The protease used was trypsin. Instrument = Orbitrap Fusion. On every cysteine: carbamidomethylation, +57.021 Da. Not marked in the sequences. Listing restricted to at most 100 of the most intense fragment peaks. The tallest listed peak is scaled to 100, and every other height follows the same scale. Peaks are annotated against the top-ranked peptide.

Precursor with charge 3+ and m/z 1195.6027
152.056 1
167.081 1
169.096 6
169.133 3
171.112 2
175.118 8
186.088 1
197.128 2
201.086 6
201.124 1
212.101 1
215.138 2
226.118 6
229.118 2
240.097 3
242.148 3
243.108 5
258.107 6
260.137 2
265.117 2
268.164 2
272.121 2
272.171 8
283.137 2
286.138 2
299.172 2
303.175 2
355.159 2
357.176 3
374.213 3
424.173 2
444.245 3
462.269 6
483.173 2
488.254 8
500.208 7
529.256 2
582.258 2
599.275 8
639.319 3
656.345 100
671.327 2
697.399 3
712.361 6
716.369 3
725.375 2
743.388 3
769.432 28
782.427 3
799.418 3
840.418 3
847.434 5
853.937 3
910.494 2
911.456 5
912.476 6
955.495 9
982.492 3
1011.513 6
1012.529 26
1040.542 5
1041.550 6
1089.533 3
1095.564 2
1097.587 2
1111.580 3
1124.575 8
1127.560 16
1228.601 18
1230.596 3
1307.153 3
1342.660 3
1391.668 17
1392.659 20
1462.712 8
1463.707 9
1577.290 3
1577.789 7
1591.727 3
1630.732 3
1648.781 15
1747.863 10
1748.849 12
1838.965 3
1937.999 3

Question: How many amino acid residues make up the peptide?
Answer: Peptide length = 34 residues.

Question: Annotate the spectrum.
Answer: 175.118 -> y1 +R, 303.175 -> y2 +Q, 374.213 -> y3 +A, 488.254 -> y4 +N, 656.345 -> y6 +PA, 769.432 -> y7 +L, 955.495 -> y8 +W, 1012.529 -> y9 +G, 1127.560 -> y10 +D, 1228.601 -> y11 +T, 1391.668 -> y12 +Y, 1462.712 -> y13 +A, 1591.727 -> y14 +E, 1648.781 -> y15 +G, 243.108 -> b3 +GGQ, 500.208 -> b5 +QE, 599.275 -> b6 +V, 712.361 -> b7 +L, 840.418 -> b8 +Q, 911.456 -> b9 +A, 982.492 -> b10 +A, 1095.564 -> b11 +I, 639.319 -> y6-NH3, 1630.732 -> y15-H2O, 582.258 -> b6-NH3, 853.937 -> b17-H2O 2+, 169.096 -> internal PA, 186.088 -> internal GQ, 197.128 -> internal IT-H2O, 201.086 -> internal EA, 201.124 -> internal EV-CO, 215.138 -> internal IT, 229.118 -> internal EV, 240.097 -> internal QE-H2O, 242.148 -> internal LQ, 258.107 -> internal QE, 265.117 -> internal YT, 283.137 -> internal PAN, 286.138 -> internal GDI, 357.176 -> internal QEV, 1463.707 -> y13 M+1

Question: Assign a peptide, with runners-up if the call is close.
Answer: {"GGQQEVLQAAIDKGDITIVGEAYTDGWLPANAQR": "almost certain"}

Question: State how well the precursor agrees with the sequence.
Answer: The error is -1.2 ppm relative to the theoretical m/z of 1195.6042.

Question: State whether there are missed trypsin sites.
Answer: 1 altogether: after K13.

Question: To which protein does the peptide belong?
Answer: D-xylose-binding periplasmic protein (xylF, Q5LV41, Ruegeria pomeroyi), residues 164 to 197.

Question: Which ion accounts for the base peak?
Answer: m/z 656.345: y6, the last 6 residues (PANAQR), charge 1+.